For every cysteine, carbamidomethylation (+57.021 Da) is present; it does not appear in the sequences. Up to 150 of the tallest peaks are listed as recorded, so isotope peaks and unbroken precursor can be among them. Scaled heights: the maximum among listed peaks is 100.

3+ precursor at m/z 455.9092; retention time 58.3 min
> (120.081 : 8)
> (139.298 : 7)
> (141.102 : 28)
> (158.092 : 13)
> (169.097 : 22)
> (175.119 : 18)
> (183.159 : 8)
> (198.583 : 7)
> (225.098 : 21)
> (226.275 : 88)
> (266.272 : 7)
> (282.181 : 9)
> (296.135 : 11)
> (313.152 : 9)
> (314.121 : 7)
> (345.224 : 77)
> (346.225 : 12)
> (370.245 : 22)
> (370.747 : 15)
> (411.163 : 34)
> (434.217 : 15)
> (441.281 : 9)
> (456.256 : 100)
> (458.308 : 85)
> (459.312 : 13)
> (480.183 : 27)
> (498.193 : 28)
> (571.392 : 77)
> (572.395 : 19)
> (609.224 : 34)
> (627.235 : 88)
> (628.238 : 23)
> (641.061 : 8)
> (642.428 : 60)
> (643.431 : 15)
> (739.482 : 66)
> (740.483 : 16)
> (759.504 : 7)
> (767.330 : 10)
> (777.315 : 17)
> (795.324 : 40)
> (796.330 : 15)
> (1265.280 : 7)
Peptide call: HSADSEPALLGLR (confident)
Mods: none; Chemical formula: C58H96N18O20; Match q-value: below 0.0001; Observed mass: 1364.706 Da
Annotated peaks: 175.119 is y_1, 345.224 is y_3, 458.308 is y_4, 571.392 is y_5, 642.428 is y_6, 739.482 is y_7, 370.245 is y_7^2, 225.098 is b_2, 296.135 is b_3, 411.163 is b_4, 498.193 is b_5, 627.235 is b_6, 314.121 is b_6^2, 795.324 is b_8, 158.092 is y_1-NH3, 441.281 is y_4-NH3, 480.183 is b_5-H2O, 609.224 is b_6-H2O, 777.315 is b_8-H2O, 767.330 is a_8, 141.102 is internal PA-CO, 169.097 is internal PA, 282.181 is internal PAL, 346.225 is y_3 isotope, 370.747 is y_7^2 isotope, 459.312 is y_4 isotope, 572.395 is y_5 isotope, 628.238 is b_6 isotope, 643.431 is y_6 isotope, 740.483 is y_7 isotope, 796.330 is b_8 isotope

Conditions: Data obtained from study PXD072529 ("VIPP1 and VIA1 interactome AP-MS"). Species in the dataset: Synechocystis sp. PCC 6803 and Chlamydomonas reinhardtii. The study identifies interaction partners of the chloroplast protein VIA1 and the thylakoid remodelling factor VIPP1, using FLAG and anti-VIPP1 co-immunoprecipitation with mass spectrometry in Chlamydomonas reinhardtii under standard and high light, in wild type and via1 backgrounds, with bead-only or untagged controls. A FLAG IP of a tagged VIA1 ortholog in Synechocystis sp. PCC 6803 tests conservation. Experimental condition: extract: co-immunoprecipitation eluate, in-gel trypsin digest. Digest: trypsin. Precursors were fragmented using HCD.